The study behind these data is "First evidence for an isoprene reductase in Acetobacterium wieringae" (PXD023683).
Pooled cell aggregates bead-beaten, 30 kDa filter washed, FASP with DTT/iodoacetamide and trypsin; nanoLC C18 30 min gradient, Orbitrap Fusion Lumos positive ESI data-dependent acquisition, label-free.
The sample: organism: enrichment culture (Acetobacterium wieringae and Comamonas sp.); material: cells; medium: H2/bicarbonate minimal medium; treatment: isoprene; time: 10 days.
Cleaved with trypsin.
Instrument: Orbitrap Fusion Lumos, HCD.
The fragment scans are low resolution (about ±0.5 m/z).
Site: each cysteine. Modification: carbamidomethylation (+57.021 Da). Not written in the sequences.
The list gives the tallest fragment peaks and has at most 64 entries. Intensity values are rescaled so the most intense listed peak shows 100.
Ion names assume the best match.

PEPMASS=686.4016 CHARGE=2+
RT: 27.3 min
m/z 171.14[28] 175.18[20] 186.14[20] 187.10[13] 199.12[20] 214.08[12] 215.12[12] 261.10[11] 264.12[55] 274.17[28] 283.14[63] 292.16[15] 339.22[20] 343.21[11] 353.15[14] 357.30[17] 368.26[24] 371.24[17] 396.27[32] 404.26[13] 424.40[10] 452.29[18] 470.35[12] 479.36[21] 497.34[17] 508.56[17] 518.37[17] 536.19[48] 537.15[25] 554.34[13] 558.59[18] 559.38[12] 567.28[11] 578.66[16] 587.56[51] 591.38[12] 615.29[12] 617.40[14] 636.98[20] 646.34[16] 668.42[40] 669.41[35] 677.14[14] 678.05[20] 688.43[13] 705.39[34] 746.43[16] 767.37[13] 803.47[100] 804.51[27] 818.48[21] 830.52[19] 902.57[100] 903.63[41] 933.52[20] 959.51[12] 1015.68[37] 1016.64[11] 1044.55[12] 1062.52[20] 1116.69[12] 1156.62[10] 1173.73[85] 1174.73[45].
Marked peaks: {"a2": 171.14, "y1": 175.18, "b2": 199.12, "b4-H2O": 339.22, "b4": 357.30, "y3": 404.26, "b5": 470.35, "y9++": 508.56, "y11++": 587.56, "y12++": 636.98, "y6": 746.43, "y7": 803.47, "y7 iso1": 804.51, "y8": 902.57, "y8 iso1": 903.63, "y9": 1015.68, "y9 iso1": 1016.64, "y10": 1116.69, "y11": 1173.73, "y11 iso1": 1174.73}
Suggested sequence: VVGTIVGNEVTKR (prob. 99%)
Modifications: none; Chemical formula: C59H106N18O19; Precursor mass error: +0.4 ppm; Intensity explained: 44%; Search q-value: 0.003; Order taken from the database: N8-V10, T11-K12